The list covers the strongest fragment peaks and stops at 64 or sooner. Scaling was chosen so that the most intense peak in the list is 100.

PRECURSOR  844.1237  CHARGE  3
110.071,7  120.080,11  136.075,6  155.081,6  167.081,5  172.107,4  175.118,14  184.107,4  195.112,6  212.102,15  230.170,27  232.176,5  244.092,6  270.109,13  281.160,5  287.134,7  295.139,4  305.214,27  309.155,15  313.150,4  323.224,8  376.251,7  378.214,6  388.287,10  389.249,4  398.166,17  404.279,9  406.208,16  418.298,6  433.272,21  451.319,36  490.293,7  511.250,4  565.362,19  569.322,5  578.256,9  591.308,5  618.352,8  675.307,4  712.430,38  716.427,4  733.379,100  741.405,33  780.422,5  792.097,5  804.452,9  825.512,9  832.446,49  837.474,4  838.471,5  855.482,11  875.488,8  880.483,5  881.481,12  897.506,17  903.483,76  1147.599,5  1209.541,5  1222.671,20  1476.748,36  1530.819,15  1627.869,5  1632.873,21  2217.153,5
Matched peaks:
y1 +K(+304.21): 451.32
y2 +N: 565.36
y3 +F: 712.43
y4 +I: 825.51
y8: 1222.67
y11 +PPN: 1530.82
y12 +P: 1627.87
b1 +(+304.21)-Q: 433.27
b2 +G: 490.29
b3 +Q: 618.35
b4 +D: 733.38
b5 +V: 832.45
b6 +A: 903.48
a5: 804.45
a6: 875.49
int PG: 155.08
int PN-CO: 184.11
int PP: 195.11
int PN: 212.10
int QD: 244.09
int PGD: 270.11
int PPN: 309.16
int PGDQ: 398.17
int PPPN: 406.21
int PGDQI: 511.25
int PPNPGD: 578.26
imm(F): 120.08
tag ion: 305.21
Sequence: (+304.21)-QGQDVAPPPNPGDQIFNK(+304.21), 99%
PTMs: a TMTpro tag on the N-terminus and a TMTpro tag on K18 | Elemental formula: C100[13C]14H178N26[15N]4O34 | Theoretical neutral mass: 2529.3473 Da | Precursor error: +0.8 ppm | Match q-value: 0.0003 | Protein's organism: Mus musculus | Neutral mass: 2529.349 Da | Order not fixed by the main ion series: P8-N10, P11-Q14

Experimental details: The analysed material came from Mus musculus. Sample details: material: chondrocytes; extract: total protein (unenriched); fraction: 01. Digestion of the proteins employed trypsin. Note that the instrument was Orbitrap Fusion Lumos.